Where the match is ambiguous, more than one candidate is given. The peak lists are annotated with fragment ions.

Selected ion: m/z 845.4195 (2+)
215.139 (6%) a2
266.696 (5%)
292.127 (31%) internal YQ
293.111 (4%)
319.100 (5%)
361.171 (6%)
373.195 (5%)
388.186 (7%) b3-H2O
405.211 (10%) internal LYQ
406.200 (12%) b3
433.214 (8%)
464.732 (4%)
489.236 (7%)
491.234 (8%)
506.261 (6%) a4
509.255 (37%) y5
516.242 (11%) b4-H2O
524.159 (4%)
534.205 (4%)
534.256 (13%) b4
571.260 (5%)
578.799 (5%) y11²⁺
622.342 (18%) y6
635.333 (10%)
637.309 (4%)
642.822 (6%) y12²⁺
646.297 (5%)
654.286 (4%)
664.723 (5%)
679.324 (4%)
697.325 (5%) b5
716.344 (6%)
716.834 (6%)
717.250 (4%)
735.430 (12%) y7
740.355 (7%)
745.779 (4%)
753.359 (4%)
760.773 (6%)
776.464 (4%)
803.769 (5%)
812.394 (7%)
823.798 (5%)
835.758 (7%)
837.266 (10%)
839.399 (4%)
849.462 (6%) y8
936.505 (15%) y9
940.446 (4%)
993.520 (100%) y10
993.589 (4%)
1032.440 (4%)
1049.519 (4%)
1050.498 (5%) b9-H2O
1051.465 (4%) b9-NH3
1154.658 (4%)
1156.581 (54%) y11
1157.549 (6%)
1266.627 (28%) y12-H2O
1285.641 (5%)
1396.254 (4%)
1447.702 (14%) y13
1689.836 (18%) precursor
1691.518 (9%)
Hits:
- ELYQYGSNLITSSSK | 0.99
Modified residues: none
Chemical formula: C74H116N18O27
Precursor mass error: -0.8 ppm
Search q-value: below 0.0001
Precursor neutral mass: 1688.824 Da
Order not fixed by the main ion series: E1-L2, T11-K15

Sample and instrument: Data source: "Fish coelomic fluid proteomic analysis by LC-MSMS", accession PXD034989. Digest: trypsin. What were the spectra measured on? timsTOF Pro.